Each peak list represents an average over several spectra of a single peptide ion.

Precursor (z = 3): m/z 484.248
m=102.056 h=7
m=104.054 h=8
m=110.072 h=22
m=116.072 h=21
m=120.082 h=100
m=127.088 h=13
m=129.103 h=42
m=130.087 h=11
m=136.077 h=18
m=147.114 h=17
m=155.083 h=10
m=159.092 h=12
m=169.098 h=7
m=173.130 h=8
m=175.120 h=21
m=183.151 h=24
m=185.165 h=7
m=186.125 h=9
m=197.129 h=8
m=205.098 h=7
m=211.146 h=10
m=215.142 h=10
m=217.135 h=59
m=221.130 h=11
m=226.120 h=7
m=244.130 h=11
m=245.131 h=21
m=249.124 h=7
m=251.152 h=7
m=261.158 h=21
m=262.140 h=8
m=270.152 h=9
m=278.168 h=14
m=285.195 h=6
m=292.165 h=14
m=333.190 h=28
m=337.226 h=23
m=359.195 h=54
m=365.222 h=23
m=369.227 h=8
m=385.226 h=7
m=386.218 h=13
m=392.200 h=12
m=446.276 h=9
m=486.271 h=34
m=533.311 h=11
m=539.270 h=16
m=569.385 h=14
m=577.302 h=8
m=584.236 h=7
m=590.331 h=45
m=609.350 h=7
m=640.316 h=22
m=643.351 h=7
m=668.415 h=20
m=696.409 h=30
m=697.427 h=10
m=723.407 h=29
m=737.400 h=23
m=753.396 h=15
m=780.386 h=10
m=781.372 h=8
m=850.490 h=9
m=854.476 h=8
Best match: (carb)-AGDEGKLFGSIGTR
Certainty: likely
Not ruled out: AGDEGK(carb)LFGSIGTR, long shot
The peaks do not settle the modification site.
Protein match: Large ribosomal subunit protein bL9 (rplI, P0A7R1); Protein positions: 84-97
Fragment matches (best match):
y1 175.12
y3 333.19
y4 446.28
y5 533.31
y6 590.33
y7 737.40
y8 850.49
b6-NH3 584.24
internal SIGT 359.20
immonium E 102.06
immonium F 120.08

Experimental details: Organism of origin: Escherichia coli. Dissociation method: HCD.